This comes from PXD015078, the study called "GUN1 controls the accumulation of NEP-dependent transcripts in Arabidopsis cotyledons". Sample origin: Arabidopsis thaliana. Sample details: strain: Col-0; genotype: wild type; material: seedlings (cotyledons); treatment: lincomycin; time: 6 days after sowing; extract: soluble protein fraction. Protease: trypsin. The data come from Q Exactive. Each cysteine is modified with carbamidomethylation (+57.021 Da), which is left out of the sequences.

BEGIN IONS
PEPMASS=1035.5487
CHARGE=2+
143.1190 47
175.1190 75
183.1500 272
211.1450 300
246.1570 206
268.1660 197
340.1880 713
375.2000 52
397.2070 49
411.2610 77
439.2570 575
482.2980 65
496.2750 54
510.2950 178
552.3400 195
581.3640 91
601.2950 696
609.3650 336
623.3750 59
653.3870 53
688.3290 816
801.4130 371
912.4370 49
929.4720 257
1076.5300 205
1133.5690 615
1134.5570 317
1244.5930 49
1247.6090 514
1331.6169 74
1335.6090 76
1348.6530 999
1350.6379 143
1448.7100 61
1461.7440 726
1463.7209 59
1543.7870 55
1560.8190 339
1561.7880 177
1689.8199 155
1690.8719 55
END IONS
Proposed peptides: {"GLPLEVITNGFQISPEEAR": "99%"}
Mods: none
Formula: C92H148N24O30
Explained intensity: 87%
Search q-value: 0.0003
Interpreted peaks:
143.1190 → a2
175.1190 → y1
183.1500 → internal LP-28
211.1450 → internal LP
246.1570 → y2
268.1660 → b3
340.1880 → internal PLE
375.2000 → y3
439.2570 → internal PLEV
482.2980 → a5
510.2950 → b5
552.3400 → internal PLEVI
581.3640 → a6
601.2950 → y5
609.3650 → b6
653.3870 → internal PLEVIT
688.3290 → y6
801.4130 → y7
912.4370 → y8-17
929.4720 → y8
1076.5300 → y9
1133.5690 → y10
1247.6090 → y11
1331.6169 → y12-17
1348.6530 → y12
1461.7440 → y13
1543.7870 → y14-17
1560.8190 → y14